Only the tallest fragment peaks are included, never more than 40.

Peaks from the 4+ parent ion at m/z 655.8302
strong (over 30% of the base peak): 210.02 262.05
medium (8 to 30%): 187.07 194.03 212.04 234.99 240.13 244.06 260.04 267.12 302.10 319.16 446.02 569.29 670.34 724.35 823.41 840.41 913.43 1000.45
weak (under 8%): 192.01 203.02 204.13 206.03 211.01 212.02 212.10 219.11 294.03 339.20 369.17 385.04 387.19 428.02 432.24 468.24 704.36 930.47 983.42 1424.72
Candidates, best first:
#1 EKEPTKPLESPTSPVSNETTSSFK (0.90)
Modified residues: none | Molecular formula: C113H182N28O43 | Explained intensity: 18% | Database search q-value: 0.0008 | From protein: A-kinase anchor protein 12 (Akap12, Q9WTQ5) | Position in protein: 261-284 | Order taken from the database: E1-E3, P4-S13, P14-V15, N17-E18, S21-K24
Labelled peaks:
y9 1000.45
b2-H2O 240.13
y6 670.34
y8 913.43
y5 569.29
b13-NH3 2+ 704.36
b3 387.19
y9-NH3 983.42
b3-H2O 369.17
b13 1424.72
y4 468.24

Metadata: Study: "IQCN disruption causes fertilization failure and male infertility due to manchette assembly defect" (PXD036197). Material from Mus musculus was analysed. Conditions of this sample: strain: C57BL/6J; material: testis; time: 8 weeks of age; extract: calmodulin immunoprecipitation eluate. Digestion was done with trypsin. For these measurements the instrument was Q Exactive HF. Fragment m/z values are singly charged equivalents where a charge could be assigned, and as recorded otherwise.